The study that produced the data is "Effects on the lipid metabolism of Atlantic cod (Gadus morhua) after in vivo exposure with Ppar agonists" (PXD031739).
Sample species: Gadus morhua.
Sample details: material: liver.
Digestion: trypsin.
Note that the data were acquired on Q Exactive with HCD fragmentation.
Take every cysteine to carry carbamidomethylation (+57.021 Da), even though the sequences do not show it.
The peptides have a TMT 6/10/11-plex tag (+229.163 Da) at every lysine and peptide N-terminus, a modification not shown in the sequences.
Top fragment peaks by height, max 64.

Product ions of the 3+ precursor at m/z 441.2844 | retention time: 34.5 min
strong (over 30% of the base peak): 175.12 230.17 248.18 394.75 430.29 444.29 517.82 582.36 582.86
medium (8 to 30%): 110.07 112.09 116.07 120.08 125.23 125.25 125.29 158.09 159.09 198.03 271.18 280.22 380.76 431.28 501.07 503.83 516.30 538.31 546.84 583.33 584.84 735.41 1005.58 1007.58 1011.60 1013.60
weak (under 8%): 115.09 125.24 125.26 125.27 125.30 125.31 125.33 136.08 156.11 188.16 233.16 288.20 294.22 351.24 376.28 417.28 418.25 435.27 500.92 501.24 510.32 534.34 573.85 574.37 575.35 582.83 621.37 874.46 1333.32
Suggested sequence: KNSVFLR
Confidence: very high
Calculated mass: 1320.8284 Da
Error: +2.3 ppm
Intensity explained: 36%
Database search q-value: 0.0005
Protein: Syntrophin alpha 1 (SNTA1, A0A8C4YXU1)
Species: Gadus morhua
Measured neutral mass: 1320.831 Da
Annotation:
ion	m/z
imm. R-NH3	112.09
imm. F	120.08
y1-NH3	158.09
y1	175.12
intact tag	230.17
y2-NH3	271.18
y2	288.20
b1^2+	294.22
b2^2+	351.24
b3^2+	394.75
y3-NH3	418.25
y3	435.27
b4^2+	444.29
b5^2+	517.82
y4	534.34
b6^2+	574.37
y5	621.37
y6	735.41